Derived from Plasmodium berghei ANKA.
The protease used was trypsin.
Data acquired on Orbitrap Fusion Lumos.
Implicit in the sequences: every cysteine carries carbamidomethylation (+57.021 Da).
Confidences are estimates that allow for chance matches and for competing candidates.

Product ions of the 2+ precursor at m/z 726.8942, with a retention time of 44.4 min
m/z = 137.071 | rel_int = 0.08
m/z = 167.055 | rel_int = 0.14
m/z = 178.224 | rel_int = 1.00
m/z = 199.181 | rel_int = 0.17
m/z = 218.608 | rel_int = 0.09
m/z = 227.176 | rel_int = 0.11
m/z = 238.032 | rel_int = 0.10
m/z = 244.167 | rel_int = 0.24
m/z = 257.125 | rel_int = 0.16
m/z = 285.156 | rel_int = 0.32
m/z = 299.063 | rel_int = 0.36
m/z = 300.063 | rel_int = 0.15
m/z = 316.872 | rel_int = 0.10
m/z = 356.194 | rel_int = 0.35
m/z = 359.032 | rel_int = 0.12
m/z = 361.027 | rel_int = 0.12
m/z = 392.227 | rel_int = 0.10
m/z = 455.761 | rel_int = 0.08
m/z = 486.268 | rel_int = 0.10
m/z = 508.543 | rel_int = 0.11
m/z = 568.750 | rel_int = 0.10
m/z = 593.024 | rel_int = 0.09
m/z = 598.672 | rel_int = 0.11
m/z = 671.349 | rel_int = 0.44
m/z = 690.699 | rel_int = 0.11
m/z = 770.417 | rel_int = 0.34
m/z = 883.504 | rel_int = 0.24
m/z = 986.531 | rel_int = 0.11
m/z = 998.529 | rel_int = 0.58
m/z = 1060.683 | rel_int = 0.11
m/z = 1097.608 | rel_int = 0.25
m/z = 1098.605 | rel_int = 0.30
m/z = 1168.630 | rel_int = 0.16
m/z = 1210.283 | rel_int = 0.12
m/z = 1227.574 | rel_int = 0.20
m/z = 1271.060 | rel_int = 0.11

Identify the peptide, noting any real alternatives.
VGQAVDIVGQAGNPK
Certainty: 0.99

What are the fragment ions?
244.167 → y2+
257.125 → internal GQA
285.156 → b3+
356.194 → b4+
486.268 → y5+
671.349 → y7+
770.417 → y8+
883.504 → y9+
998.529 → y10+
1097.608 → y11+
1098.605 → y11+ M+1
1168.630 → y12+

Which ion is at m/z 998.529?
Identity of m/z 998.529: y10+ - the last 10 residues (DIVGQAGNPK), charge 1+.